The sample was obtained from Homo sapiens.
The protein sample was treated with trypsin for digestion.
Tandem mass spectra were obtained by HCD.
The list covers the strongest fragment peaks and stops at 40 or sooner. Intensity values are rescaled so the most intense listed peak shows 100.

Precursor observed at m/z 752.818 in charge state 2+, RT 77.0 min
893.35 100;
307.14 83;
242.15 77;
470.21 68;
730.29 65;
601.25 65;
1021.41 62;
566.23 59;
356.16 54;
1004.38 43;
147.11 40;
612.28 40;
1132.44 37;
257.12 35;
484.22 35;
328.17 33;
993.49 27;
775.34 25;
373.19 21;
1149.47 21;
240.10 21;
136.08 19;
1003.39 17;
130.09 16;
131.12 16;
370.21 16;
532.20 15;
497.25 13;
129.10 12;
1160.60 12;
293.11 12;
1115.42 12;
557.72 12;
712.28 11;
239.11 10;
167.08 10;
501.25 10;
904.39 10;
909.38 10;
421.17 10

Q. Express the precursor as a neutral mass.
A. 1503.621 Da, from (m/z − 1.00728) × 2.

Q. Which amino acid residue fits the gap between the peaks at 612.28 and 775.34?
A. The separation is 163.06, consistent with tyrosine (Y) at residue mass 163.06.

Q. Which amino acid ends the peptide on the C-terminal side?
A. It is lysine (K).

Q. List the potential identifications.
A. [Gln->pyro-Glu]-QMIQQYEMYC[Carbamidomethyl]K (99%)

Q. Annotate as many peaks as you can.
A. y1-H2O at 129.10, y1-NH3 at 130.09, Y immonium at 136.08, y1 at 147.11, int(IQ) at 242.15, int(QQ) at 257.12, int(YE) at 293.11, y2 at 307.14, a3 at 328.17, b3 at 356.16, int(IQQ) at 370.21, int(MIQ) at 373.19, int(QYE) at 421.17, y3 at 470.21, b4 at 484.22, int(MIQQ) at 501.25, y8-H2O^2+ at 566.23, y4 at 601.25, b5 at 612.28, y5-H2O at 712.28, y5 at 730.29, b6 at 775.34, y6 at 893.35, b7 at 904.39, y7-H2O at 1003.39, y7-NH3 at 1004.38, y7 at 1021.41, y8-NH3 at 1132.44, y8 at 1149.47